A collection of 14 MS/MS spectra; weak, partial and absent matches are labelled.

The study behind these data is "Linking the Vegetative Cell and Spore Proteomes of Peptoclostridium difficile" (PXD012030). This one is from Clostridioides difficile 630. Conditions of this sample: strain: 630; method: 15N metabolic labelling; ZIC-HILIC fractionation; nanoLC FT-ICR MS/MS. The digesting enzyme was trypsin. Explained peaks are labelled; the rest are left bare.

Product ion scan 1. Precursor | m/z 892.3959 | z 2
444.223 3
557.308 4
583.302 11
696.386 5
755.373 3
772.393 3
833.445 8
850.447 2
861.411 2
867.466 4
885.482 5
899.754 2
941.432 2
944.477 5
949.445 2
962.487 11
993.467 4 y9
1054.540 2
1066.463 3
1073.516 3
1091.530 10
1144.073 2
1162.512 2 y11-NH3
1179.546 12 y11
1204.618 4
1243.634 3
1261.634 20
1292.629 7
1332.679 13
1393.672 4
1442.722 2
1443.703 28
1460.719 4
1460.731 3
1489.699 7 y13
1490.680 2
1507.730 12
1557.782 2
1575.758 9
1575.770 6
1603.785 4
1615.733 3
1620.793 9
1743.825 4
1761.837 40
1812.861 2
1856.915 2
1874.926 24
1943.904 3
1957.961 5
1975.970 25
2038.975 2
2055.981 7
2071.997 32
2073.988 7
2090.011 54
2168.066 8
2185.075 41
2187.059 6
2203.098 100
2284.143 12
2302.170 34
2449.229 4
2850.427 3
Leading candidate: MYYFDASGVMQTGWK [tentative, 60%]
Precursor neutral mass: 1782.777 Da

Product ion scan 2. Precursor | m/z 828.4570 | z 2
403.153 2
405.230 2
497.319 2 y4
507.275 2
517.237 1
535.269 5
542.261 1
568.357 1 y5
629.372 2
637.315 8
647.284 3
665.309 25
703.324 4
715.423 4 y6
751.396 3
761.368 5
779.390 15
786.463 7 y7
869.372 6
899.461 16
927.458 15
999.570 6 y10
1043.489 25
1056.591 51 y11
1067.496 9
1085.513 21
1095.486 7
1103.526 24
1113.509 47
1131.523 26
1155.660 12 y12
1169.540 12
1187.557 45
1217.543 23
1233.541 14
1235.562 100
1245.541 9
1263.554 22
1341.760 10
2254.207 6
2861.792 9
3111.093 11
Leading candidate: SVQWVGGGVAFAPKPR [good, 90%]
Mass error: +3.1 ppm
Share of listed intensity explained: 13%
Organism: Clostridioides difficile
Precursor neutral mass: 1654.899 Da

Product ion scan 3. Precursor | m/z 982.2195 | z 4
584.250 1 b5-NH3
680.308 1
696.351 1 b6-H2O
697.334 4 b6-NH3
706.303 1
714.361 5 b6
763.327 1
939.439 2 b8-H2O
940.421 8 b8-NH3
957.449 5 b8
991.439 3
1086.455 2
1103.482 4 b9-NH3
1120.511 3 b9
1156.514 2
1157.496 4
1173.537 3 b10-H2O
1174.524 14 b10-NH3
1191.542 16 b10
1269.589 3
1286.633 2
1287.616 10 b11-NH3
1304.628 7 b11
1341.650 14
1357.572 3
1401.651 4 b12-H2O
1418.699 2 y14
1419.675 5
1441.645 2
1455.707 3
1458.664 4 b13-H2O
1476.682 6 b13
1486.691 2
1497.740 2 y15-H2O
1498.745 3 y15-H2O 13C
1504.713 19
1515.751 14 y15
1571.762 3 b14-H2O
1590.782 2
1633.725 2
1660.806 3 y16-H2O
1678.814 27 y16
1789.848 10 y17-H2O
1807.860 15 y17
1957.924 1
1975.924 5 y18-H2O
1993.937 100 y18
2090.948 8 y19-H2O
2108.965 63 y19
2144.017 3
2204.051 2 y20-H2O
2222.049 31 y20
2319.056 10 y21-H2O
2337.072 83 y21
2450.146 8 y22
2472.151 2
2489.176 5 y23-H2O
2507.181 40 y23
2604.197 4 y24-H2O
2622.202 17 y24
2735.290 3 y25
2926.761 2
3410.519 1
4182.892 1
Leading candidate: QVNQMINEYALDGIDIDWEYPGSSASGITSRPQDR [good, 90%]
Mass error: +6.7 ppm
Share of listed intensity explained: 87%
Organism: Clostridioides difficile
Precursor neutral mass: 3924.849 Da

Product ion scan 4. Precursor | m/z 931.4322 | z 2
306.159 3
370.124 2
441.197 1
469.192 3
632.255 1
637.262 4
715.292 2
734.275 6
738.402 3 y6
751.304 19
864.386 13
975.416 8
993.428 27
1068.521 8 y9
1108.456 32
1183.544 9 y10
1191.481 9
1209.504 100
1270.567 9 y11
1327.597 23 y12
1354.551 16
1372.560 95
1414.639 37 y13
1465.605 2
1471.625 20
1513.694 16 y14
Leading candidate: GYQVSGSDSNESYLLDK [good, 90%]
Mass error: +6.5 ppm
Share of listed intensity explained: 22%
Organism: Clostridioides difficile
Precursor neutral mass: 1860.850 Da

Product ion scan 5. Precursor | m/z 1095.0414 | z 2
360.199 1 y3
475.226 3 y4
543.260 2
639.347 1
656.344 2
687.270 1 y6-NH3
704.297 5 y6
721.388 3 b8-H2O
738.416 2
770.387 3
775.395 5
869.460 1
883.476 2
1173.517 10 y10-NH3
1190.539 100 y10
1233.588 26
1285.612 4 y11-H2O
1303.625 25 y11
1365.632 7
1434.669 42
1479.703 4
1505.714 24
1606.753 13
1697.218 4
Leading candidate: [-17.0265]-QVVSVATAM[+15.9949]IPFLENDDANR [good, 90%]
Mass error: +9.7 ppm
Share of listed intensity explained: 53%
Organism: Clostridioides difficile
Precursor neutral mass: 2188.068 Da

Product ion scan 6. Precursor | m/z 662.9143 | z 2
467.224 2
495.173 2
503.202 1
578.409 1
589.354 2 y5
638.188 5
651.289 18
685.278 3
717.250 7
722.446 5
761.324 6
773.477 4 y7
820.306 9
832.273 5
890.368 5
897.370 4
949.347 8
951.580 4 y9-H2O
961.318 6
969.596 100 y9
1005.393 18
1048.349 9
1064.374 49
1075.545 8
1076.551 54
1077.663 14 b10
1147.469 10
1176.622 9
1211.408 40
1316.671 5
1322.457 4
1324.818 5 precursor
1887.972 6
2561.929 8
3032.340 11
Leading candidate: LNKPVAILLDTK [good, 90%]
Mass error: +1.1 ppm
Share of listed intensity explained: 29%
Organism: Clostridioides difficile
Precursor neutral mass: 1323.814 Da

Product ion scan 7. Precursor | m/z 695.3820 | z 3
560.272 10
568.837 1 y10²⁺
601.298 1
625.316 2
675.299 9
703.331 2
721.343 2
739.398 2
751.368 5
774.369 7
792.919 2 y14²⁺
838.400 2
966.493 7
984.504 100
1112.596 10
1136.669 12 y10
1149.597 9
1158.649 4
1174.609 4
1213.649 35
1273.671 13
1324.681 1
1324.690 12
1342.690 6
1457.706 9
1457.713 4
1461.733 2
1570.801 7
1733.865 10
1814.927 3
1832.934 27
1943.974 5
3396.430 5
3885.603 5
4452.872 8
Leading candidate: AITLTGFDEPPIELTNKPK [tentative, 60%]
Precursor neutral mass: 2083.124 Da

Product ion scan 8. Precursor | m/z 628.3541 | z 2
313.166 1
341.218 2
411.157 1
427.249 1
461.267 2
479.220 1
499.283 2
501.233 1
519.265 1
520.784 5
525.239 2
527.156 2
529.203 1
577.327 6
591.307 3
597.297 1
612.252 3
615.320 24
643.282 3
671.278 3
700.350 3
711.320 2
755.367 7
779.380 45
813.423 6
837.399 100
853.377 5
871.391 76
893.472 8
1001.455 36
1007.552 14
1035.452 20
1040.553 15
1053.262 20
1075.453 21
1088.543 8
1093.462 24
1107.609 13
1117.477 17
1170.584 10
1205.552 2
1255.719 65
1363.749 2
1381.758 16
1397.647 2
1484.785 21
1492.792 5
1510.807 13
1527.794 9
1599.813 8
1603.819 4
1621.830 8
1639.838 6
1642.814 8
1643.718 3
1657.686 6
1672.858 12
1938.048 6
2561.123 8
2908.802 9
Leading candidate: unidentified
Precursor neutral mass: 1254.694 Da

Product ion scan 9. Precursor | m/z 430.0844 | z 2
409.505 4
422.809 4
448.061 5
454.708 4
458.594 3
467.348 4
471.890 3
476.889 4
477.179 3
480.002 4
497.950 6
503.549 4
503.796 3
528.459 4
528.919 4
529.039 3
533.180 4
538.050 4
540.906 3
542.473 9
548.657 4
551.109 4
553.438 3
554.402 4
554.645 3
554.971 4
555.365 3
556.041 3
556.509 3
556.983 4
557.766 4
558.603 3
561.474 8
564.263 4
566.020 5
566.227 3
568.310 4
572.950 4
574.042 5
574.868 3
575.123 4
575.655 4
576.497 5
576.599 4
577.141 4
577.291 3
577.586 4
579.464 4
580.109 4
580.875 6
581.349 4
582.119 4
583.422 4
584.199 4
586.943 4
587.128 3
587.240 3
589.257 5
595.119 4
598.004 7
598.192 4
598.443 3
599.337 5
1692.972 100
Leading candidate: unassigned
Precursor neutral mass: 858.154 Da

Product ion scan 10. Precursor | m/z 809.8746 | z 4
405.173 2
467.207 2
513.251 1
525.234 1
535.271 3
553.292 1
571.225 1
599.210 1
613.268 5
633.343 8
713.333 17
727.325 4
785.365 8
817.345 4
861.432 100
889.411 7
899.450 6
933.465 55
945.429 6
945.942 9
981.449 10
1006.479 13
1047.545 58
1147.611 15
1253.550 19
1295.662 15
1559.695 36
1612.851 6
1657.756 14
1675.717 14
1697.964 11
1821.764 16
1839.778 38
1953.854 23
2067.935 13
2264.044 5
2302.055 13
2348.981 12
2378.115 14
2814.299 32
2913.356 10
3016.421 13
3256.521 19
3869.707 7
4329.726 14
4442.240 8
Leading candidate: unassigned
Precursor neutral mass: 3235.469 Da

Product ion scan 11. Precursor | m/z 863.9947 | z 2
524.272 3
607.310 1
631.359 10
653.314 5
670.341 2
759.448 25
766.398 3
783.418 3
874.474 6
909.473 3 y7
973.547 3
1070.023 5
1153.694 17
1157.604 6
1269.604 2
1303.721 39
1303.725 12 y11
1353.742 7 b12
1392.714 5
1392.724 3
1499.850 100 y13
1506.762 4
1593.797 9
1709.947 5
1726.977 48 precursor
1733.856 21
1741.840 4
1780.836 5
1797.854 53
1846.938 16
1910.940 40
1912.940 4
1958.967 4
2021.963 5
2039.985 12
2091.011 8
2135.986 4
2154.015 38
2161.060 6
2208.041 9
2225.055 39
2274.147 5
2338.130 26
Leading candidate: NIPVPALLYDKENIK [speculative, 30%]
Precursor neutral mass: 1725.975 Da

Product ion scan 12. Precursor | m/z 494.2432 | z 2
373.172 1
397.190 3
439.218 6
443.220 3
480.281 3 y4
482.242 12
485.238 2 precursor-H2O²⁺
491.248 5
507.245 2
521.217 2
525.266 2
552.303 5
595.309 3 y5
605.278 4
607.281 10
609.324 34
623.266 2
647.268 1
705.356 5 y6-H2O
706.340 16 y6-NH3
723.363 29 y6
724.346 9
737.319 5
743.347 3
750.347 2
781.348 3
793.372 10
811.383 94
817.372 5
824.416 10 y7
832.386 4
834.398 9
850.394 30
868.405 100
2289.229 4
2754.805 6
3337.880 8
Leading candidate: YTQDLGYK [good, 95%]
Mass error: +0.9 ppm
Share of listed intensity explained: 15%
Organism: Clostridioides difficile
Precursor neutral mass: 986.472 Da

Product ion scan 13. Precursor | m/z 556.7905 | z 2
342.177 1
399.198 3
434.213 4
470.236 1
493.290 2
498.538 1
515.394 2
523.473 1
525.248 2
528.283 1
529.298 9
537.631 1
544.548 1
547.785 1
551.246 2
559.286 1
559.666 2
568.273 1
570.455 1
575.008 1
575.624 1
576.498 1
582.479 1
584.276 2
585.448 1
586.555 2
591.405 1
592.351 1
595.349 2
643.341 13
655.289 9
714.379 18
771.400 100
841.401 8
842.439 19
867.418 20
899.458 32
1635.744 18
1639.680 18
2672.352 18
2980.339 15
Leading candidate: none found
Precursor neutral mass: 1111.566 Da

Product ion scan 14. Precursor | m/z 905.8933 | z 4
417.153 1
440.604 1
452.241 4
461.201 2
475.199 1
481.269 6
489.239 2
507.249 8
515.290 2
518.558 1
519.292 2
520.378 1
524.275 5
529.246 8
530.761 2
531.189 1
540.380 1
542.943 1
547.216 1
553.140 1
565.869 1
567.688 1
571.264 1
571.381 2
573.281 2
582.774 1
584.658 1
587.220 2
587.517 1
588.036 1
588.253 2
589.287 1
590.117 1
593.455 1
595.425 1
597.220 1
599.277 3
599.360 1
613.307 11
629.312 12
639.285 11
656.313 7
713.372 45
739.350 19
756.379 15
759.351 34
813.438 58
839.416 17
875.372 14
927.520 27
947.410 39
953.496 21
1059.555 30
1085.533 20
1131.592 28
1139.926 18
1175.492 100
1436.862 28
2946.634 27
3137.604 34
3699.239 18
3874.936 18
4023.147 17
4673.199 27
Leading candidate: no reliable match
Precursor neutral mass: 3619.544 Da